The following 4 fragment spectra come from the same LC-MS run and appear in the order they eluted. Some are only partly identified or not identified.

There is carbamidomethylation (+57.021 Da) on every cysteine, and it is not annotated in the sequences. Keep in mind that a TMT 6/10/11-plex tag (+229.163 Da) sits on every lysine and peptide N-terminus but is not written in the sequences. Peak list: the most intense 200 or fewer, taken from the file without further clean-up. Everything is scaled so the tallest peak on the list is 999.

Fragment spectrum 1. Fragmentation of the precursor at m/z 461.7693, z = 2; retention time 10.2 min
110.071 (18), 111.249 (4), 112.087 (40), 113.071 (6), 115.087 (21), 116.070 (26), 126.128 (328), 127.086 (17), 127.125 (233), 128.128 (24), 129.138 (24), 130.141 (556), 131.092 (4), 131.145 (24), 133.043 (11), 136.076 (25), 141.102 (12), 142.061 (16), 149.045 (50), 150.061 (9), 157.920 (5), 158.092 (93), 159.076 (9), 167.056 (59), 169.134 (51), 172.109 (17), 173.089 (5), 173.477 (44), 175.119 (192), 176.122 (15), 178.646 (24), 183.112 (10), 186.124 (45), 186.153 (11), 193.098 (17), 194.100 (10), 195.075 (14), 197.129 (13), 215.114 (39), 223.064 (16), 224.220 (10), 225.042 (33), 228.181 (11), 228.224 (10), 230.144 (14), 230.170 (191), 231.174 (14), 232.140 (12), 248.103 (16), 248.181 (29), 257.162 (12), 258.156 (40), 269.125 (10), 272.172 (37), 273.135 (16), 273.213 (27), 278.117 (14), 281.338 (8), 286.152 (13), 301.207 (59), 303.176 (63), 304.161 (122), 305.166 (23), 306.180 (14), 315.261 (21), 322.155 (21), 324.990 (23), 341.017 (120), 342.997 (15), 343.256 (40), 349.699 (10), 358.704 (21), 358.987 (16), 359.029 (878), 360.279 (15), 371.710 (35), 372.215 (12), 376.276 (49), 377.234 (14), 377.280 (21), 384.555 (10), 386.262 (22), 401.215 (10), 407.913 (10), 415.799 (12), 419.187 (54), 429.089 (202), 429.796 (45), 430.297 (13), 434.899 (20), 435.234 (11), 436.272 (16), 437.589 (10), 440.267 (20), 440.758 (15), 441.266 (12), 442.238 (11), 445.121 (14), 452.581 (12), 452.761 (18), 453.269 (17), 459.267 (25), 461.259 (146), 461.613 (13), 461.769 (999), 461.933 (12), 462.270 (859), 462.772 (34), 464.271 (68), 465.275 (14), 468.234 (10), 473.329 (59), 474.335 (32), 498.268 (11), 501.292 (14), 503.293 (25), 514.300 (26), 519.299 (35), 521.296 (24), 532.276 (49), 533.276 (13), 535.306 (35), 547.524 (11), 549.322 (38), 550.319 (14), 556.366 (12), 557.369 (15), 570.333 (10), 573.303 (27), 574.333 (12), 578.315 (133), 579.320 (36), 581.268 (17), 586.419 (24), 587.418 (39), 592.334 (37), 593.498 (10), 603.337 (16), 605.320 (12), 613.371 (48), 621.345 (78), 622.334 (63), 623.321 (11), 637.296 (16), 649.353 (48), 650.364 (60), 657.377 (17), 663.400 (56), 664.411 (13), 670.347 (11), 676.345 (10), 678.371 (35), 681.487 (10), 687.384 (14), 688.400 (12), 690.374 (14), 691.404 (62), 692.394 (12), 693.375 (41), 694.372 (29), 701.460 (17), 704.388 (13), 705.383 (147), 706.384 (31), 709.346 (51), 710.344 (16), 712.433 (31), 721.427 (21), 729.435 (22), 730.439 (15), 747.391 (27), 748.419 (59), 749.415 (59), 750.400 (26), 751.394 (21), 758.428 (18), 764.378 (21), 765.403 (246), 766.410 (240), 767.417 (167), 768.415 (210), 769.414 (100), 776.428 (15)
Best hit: AYGGLGR [75%]
Fragment matches: 461.769 p²⁺; 462.270 p²⁺ iso1; 130.141 reporter; 126.128 reporter; 127.125 reporter; 175.119 y1; 230.170 cleaved tag; 578.315 b4; 158.092 y1-NH3; 464.271 b2; 622.334 y6; 691.404 b5; 301.207 b1; 748.419 b6; 663.400 a5; 112.087 immonium R-NH3; 215.114 y2-NH3; 579.320 b4 iso1; 462.772 p²⁺ iso2; 273.213 a1; 136.076 immonium Y; 459.267 y5; 129.138 reporter; 128.128 reporter; 521.296 b3; 131.145 reporter; 452.761 p-H2O²⁺; 436.272 a2; 176.122 y1 iso1; 465.275 b2 iso1; 231.174 cleaved tag iso1; 550.319 a4; 232.140 y2; 442.238 y5-NH3

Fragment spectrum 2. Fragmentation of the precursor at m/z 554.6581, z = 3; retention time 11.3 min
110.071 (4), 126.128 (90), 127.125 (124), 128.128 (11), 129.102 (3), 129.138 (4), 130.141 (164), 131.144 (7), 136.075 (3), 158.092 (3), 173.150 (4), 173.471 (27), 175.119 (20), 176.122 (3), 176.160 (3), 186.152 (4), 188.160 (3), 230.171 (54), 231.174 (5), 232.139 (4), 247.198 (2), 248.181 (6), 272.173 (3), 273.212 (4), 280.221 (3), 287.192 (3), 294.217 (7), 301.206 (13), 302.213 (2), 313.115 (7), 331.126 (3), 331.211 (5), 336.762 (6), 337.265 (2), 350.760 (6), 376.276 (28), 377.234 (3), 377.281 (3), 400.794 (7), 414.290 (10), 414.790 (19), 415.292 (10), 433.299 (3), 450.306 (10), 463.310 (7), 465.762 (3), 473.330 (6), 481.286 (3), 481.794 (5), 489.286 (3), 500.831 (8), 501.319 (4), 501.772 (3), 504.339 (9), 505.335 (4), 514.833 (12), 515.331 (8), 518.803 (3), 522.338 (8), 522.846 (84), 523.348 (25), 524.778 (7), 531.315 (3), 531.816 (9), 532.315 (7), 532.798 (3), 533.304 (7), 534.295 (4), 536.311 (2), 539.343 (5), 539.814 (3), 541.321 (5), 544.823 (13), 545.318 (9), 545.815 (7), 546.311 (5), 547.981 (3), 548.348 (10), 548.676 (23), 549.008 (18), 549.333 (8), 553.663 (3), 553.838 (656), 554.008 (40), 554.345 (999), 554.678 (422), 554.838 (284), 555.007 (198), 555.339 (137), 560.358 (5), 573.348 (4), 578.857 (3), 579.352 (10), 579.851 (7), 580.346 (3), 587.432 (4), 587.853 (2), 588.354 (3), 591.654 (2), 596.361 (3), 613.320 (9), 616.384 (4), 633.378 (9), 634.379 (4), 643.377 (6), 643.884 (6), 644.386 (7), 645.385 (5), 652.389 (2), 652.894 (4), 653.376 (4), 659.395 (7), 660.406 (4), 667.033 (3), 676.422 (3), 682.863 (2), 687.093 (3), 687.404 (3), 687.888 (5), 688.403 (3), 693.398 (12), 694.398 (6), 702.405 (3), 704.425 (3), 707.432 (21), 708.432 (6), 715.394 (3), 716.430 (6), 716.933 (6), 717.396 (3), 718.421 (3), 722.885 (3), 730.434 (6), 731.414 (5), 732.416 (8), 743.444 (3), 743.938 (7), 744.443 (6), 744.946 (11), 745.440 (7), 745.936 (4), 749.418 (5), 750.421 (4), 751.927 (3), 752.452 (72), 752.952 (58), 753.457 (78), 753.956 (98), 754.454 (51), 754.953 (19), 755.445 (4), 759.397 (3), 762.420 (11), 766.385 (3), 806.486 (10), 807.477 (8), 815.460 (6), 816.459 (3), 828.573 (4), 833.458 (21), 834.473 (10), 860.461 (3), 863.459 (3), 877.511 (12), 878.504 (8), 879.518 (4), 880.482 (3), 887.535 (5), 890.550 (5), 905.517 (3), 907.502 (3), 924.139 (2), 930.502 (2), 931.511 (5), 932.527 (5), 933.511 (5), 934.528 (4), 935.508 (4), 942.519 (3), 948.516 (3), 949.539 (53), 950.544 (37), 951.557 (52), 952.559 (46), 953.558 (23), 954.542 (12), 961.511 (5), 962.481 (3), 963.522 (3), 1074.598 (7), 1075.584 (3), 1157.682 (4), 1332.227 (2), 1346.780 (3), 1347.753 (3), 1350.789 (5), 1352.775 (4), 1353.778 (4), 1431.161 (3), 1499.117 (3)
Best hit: unassigned

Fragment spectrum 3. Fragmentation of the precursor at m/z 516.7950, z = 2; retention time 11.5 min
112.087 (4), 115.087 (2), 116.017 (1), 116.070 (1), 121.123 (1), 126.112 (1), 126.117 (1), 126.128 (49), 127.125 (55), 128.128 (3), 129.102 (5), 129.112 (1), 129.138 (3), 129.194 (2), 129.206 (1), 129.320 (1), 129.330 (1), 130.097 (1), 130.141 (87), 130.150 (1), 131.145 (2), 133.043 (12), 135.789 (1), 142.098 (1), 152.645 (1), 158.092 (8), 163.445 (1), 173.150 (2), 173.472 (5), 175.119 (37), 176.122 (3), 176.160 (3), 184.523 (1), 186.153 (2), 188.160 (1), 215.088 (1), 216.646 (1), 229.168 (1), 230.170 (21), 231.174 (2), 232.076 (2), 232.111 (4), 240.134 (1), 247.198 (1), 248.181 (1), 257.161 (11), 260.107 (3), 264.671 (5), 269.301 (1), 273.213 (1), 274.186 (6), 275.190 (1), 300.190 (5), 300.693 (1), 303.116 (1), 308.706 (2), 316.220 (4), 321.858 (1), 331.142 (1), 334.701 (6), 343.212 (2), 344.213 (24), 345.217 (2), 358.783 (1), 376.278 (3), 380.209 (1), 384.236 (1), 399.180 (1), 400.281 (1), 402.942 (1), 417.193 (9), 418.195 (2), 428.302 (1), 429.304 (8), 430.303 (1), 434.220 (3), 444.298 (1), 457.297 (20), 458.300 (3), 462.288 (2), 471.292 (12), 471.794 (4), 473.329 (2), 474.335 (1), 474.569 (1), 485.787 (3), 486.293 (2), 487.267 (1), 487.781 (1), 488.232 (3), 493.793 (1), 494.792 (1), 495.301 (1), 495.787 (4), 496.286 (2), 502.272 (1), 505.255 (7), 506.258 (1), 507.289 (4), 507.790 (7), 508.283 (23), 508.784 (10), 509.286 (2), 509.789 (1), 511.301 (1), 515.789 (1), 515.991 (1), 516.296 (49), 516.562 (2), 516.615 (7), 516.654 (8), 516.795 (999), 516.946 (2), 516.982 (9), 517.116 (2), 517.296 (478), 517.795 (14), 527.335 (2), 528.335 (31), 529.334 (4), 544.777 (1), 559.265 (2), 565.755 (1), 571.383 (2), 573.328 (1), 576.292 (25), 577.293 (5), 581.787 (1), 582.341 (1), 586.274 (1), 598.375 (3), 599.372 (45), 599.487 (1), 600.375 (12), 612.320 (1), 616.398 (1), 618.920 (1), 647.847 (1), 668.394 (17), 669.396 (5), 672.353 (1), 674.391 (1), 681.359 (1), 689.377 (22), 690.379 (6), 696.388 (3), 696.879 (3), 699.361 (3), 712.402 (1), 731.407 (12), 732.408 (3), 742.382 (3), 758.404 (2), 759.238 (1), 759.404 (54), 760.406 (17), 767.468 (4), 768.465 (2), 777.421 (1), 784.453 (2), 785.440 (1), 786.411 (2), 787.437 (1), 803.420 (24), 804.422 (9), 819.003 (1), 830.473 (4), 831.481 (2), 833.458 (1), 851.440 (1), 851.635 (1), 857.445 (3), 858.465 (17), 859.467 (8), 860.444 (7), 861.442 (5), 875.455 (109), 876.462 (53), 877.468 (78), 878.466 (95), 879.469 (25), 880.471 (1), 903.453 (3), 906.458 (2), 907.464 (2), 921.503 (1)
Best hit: NIAACVR [95%]
Molecular formula: C40[13C]4H78N13[15N]O12S | Precursor mass error: +0.5 ppm | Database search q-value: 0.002 | From protein: Calcium-transporting ATPase (CHLRE_09g388850v5, A0A2K3DDM4) | Residues the ladder does not order: none
Fragment matches: 516.795 p²⁺; 130.141 reporter; 127.125 reporter; 759.404 b5; 126.128 reporter; 599.372 b4; 175.119 y1; 528.335 b3; 576.292 y5; 344.213 b1; 508.283 p-NH3²⁺; 689.377 y6; 230.170 cleaved tag; 457.297 b2; 858.465 b6; 760.406 b5 iso1; 600.375 b4 iso1; 731.407 a5; 133.043 immonium C(cam); 257.161 y2-NH3; 508.784 p-NH3²⁺ iso1; 417.193 y3-NH3; 158.092 y1-NH3; 429.304 a2; 859.467 b6 iso1; 507.790 p-H2O²⁺; 505.255 y4; 690.379 y6 iso1; 274.186 y2; 577.293 y5 iso1; 232.111 internal CV-CO; 529.334 b3 iso1; 316.220 a1; 830.473 a6; 112.087 immonium R-NH3; 732.408 a5 iso1; 128.128 reporter; 129.138 reporter; 458.300 b2 iso1; 488.232 y4-NH3; 260.107 internal CV; 742.382 b5-NH3; 176.122 y1 iso1; 434.220 y3; 509.286 p-NH3²⁺ iso2; 831.481 a6 iso1; 131.145 reporter; 232.076 internal AC; 418.195 y3-NH3 iso1; 559.265 y5-NH3; 345.217 b1 iso1; 231.174 cleaved tag iso1; 126.117 reporter; 506.258 y4 iso1; 430.303 a2 iso1; 672.353 y6-NH3; 275.190 y2 iso1; 582.341 b4-NH3; 331.142 internal ACV; 509.789 p-NH3²⁺ iso3; 129.112 immonium R

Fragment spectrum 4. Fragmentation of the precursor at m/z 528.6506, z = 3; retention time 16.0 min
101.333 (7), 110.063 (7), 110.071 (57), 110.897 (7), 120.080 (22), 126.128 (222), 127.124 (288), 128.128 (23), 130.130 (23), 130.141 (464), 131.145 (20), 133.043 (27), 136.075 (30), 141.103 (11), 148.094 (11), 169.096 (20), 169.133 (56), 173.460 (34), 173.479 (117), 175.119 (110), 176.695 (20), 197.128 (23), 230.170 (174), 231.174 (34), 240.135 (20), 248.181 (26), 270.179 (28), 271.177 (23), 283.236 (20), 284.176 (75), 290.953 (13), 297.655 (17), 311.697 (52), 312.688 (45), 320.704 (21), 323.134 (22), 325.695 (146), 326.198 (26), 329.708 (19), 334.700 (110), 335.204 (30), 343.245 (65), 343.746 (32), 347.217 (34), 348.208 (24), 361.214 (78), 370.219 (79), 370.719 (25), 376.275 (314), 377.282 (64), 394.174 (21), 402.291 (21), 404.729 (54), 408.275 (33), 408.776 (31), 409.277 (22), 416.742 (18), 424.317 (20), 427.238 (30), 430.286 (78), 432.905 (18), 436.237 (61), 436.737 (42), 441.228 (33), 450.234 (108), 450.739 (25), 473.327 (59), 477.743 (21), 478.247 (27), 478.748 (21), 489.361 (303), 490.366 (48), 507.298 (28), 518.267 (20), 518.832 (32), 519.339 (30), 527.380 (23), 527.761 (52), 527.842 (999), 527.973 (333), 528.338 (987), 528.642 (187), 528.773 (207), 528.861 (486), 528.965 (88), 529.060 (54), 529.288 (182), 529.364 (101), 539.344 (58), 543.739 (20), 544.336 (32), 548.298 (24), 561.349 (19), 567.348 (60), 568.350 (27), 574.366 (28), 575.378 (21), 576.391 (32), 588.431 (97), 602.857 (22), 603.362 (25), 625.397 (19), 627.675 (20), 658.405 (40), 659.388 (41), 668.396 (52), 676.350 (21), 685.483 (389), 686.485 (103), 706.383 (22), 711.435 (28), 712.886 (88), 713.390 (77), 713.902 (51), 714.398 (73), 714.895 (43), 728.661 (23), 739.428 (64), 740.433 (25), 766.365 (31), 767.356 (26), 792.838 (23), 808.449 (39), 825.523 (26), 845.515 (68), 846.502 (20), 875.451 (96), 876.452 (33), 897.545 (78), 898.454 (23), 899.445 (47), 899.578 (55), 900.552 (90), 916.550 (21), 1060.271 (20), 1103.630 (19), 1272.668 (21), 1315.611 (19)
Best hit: SLHTACPVIK [98%]
Molecular formula: C65[13C]8H124N16[15N]2O18S | Precursor mass error: +1.8 ppm | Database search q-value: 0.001 | From protein: procollagen-proline 4-dioxygenase (CHLRE_10g443050v5, A0A2K3DAM4) | Residues the ladder does not order: S1-L2
Fragment matches: 130.141 reporter; 685.483 y4; 376.275 y1; 489.361 y2; 127.124 reporter; 126.128 reporter; 230.170 cleaved tag; 325.695 b4-H2O²⁺; 334.700 b4²⁺; 450.234 b6²⁺; 686.485 y4 iso1; 588.431 y3; 370.219 b5²⁺; 430.286 b2; 361.214 b5-H2O²⁺; 284.176 b3²⁺; 845.515 y5; 343.245 y4²⁺; 739.428 b5; 377.282 y1 iso1; 567.348 b3; 539.344 a3; 110.071 immonium H; 169.133 internal PV-CO; 668.396 b4; 490.366 y2 iso1; 231.174 cleaved tag iso1; 441.228 b6-H2O²⁺; 343.746 y4²⁺ iso1; 335.204 b4²⁺ iso1; 711.435 a5; 568.350 b3 iso1; 133.043 immonium C(cam); 326.198 b4-H2O²⁺ iso1; 450.739 b6²⁺ iso1; 370.719 b5²⁺ iso1; 740.433 b5 iso1; 548.298 b8²⁺; 130.130 reporter; 128.128 reporter; 197.128 internal PV; 916.550 y6; 402.291 a2; 131.145 reporter

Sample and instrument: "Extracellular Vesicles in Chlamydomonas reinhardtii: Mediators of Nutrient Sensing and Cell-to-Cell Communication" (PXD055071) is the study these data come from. The sample originates from Chlamydomonas reinhardtii. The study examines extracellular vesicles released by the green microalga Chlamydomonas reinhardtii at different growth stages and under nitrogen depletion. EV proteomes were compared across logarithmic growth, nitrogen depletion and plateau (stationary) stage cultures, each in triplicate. Proteins were proteolysed with trypsin. The mass spectrometer used was Orbitrap Fusion, with HCD as the fragmentation method.